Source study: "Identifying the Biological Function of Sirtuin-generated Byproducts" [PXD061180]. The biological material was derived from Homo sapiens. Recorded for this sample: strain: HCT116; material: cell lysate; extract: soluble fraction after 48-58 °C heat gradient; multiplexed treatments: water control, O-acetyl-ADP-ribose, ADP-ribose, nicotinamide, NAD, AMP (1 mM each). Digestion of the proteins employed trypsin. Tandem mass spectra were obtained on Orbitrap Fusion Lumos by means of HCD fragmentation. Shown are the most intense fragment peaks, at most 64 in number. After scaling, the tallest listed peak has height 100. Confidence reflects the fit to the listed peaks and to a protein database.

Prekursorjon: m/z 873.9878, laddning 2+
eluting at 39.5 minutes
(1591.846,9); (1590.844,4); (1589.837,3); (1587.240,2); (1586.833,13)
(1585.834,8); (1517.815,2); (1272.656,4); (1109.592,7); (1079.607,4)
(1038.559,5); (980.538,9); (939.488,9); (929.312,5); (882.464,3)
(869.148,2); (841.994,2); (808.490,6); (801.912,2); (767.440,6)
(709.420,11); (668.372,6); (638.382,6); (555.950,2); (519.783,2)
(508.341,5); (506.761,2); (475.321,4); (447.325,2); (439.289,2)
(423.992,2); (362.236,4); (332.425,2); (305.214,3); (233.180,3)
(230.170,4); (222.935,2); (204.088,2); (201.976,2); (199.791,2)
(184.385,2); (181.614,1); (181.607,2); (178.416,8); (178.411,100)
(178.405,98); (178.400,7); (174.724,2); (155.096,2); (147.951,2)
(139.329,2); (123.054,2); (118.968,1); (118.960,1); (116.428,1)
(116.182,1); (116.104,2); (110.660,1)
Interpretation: (tmtpro)-GIYAVGDVC(cam)GK(tmtpro)
Probability: 99%
PTMs: a TMTpro tag on the N-terminus, carbamidomethylation on C9 and a TMTpro tag on K11
Chemical formula: C65[13C]14H129N15[15N]4O22S
Monoisotopic mass: 1745.9631 Da
Mass error: -1.2 ppm
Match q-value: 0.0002
Source protein: Glutathione reductase, mitochondrial (GSR, P00390)
Fragment matches:
- 508.341: y2
- 668.372: y3
- 767.440: y4
- 882.464: y5
- 939.488: y6
- 1038.559: y7
- 519.783: y7^2+
- 1109.592: y8
- 1272.656: y9
- 362.236: b1
- 475.321: b2
- 638.382: b3
- 709.420: b4
- 808.490: b5
- 980.538: b7
- 1079.607: b8
- 447.325: a2
- 305.214: tag ion